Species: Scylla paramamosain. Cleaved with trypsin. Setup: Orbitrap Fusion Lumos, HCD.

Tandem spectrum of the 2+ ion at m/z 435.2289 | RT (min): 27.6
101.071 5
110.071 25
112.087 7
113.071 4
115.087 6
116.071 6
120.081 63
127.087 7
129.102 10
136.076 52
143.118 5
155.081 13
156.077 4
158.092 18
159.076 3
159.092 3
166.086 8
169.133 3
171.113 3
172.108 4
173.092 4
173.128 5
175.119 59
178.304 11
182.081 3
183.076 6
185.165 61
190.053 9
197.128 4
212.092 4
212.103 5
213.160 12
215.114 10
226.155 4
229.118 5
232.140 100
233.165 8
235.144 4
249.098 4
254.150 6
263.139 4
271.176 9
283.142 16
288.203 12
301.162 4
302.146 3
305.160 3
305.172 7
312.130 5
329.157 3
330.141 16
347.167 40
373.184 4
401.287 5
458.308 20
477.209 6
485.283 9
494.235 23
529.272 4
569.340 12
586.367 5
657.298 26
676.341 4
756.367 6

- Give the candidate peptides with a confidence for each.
  1. LVYFN[Deamidated]GR (0.99)

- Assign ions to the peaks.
    232.140 y2
  120.081 imm(F)
  185.165 a2
  175.119 y1
  136.076 imm(Y)
  347.167 y3
  657.298 y5
  494.235 y4
  158.092 y1-NH3
  330.141 y3-NH3
  213.160 b2
  215.114 y2-NH3
  112.087 imm(R-NH3)
  477.209 y4-NH3
  756.367 y6
  235.144 int VY-CO
  263.139 int VY
  329.157 y3-H2O

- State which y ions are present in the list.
  y1, y2, y3, y4, y5 and y6.

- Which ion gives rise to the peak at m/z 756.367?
  That peak, m/z 756.367, is y6: the last 6 residues (VYFNGR), charge 1+.

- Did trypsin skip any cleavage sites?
  No missed cleavages.

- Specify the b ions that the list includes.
  b2.